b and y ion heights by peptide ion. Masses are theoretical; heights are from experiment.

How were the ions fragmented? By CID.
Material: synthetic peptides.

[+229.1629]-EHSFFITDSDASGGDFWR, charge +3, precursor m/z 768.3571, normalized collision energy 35
248.639[4] "b2^2"
292.156[2] "b3^2"
359.213[3] "b1"
361.198[5] "y2"
365.690[8] "b4^2"
439.224[32] "b5^2"
448.206[1] "y8^2"
496.272[24] "b2"
505.720[3] "y9^2"
508.267[11] "y3"
546.290[15] "b7^2"
549.236[3] "y10^2"
583.304[6] "b3"
603.803[32] "b8^2"
606.749[5] "y11^2"
623.294[8] "y4"
647.319[33] "b9^2"
657.273[9] "y12^2"
680.315[19] "y5"
704.833[66] "b10^2"
713.815[12] "y13^2"
730.372[23] "b4"
737.337[87] "y6"
740.351[100] "b11^2"
783.867[42] "b12^2"
787.350[4] "y14^2"
812.378[17] "b13^2"
824.369[51] "y7"
840.889[8] "b14^2"
860.884[3] "y15^2"
877.441[18] "b5"
895.406[30] "y8"
898.402[24] "b15^2"
904.400[5] "y16^2"
971.936[20] "b16^2"
972.929[20] "y17^2"
990.525[18] "b6"
1010.433[15] "y9"
1064.976[20] "b17^2"
1091.572[5] "b7"
1097.465[13] "y10"
1206.599[2] "b8"
1212.492[11] "y11"
1313.539[13] "y12"
1408.658[1] "b10"
1426.623[2] "y13"

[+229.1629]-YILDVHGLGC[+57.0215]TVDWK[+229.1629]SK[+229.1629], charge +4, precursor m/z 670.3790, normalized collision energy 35
376.276[2] "y1"
410.786[1] "y3^2"
463.308[2] "y2"
485.782[10] "b6^2"
503.826[31] "y4^2"
506.318[2] "b2"
514.292[19] "b7^2"
561.340[5] "y5^2"
570.834[9] "b8^2"
599.345[4] "b9^2"
610.874[4] "y6^2"
616.006[22] "y12^3"
619.402[2] "b3"
649.029[100] "y13^3"
661.398[5] "y7^2"
679.360[1] "b10^2"
687.371[2] "y14^3"
734.429[48] "b4"
739.403[2] "b15^3"
741.413[8] "y8^2"
769.924[17] "y9^2"
826.466[6] "y10^2"
833.497[13] "b5"
836.932[8] "b13^2"
854.976[28] "y11^2"
923.506[2] "y12^2"
970.556[1] "b6"

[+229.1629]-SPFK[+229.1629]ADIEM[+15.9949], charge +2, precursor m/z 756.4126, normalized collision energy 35
317.202[11] "b1"
408.180[1] "y3"
459.794[6] "b4^2"
495.313[6] "b5^2"
552.826[100] "b6^2"
561.323[2] "b3"
598.315[5] "y8^2"
609.368[26] "b7^2"
673.890[80] "b8^2"
918.581[2] "b4"
951.502[1] "y6"
989.618[2] "b5"
1104.645[5] "b6"
1195.623[10] "y8"
1217.729[3] "b7"
1346.772[1] "b8"

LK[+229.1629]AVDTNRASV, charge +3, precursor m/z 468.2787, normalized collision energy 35
205.118[6] "y2"
236.178[2] "b2^2"
271.697[8] "b3^2"
276.155[1] "y3"
321.231[32] "b4^2"
324.177[3] "y6^2"
378.744[30] "b5^2"
381.691[4] "y7^2"
429.268[41] "b6^2"
431.225[16] "y8^2"
432.257[6] "y4"
471.349[10] "b2"
542.386[68] "b3"
546.299[11] "y5"
564.340[10] "b8^2"
599.859[38] "b9^2"
641.455[7] "b4"
643.375[51] "b10^2"
645.372[9] "y10^2"
647.347[24] "y6"
756.482[2] "b5"
762.374[100] "y7"
861.442[3] "y8"
932.480[1] "y9"

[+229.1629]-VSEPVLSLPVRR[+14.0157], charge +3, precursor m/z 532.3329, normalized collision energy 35
173.121[4] "y2^2"
189.135[36] "y1"
271.182[38] "y4^2"
327.724[17] "y5^2"
329.239[16] "b1"
345.236[1] "y2"
371.240[32] "y6^2"
416.271[8] "b2"
427.782[18] "y7^2"
444.304[5] "y3"
477.316[2] "y8^2"
525.843[100] "y9^2"
541.357[54] "y4"
545.313[91] "b3"
590.364[1] "y10^2"
633.880[27] "y11^2"
642.366[7] "b4"
654.441[4] "y5"
703.932[60] "b11^2"
741.434[71] "b5"
854.518[11] "b6"
941.551[9] "b7"
1054.635[4] "b8"

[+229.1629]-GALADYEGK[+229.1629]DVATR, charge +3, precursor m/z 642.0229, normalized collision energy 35
287.192[2] "b1"
347.204[3] "y3"
358.229[5] "b2"
446.272[71] "y4"
471.313[9] "b3"
488.293[44] "y7^2"
542.350[7] "b4"
552.814[2] "y8^2"
561.299[3] "y5"
634.346[66] "y9^2"
657.377[100] "b5"
682.385[6] "b9^2"
691.859[5] "y10^2"
727.378[6] "y11^2"
739.898[91] "b10^2"
783.920[6] "y12^2"
789.432[17] "b11^2"
819.438[4] "y13^2"
820.440[4] "b6"
824.951[18] "b12^2"
875.475[16] "b13^2"
949.483[13] "b7"
975.578[2] "y7"

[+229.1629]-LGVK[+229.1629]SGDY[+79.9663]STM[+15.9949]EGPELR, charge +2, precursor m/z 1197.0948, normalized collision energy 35
499.344[2] "b3"
514.298[1] "y4"
571.320[13] "y5"
700.362[2] "y6"
856.602[8] "b4"
943.634[3] "b5"
948.445[2] "y8"
1000.656[2] "b6"
1025.971[4] "y16^2"
1035.478[1] "y9"
1110.039[2] "b16^2"
1115.682[100] "b7"
1278.507[13] "y10"
1358.712[1] "b8"
1450.556[3] "y12"
1537.588[4] "y13"
1822.870[6] "b12"